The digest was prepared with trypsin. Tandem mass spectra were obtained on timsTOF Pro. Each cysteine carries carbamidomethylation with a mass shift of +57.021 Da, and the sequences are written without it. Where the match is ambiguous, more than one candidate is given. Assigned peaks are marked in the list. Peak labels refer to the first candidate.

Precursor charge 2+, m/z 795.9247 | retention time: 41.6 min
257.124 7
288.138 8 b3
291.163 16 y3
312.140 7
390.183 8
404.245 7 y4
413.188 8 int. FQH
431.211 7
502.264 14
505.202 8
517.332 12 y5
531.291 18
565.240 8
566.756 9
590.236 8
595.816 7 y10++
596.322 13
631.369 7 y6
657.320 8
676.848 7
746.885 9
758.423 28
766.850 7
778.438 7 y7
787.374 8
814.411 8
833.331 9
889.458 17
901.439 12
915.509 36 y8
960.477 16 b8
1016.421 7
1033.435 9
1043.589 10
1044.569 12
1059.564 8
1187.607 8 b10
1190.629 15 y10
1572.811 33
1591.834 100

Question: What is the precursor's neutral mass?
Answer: 1589.835 Da, i.e. (m/z − 1.00728) × 2.

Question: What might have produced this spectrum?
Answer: VGMIFQHFNLLSGK [high]

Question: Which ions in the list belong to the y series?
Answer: y3, y4, y5, y6, y7, y8 and y10.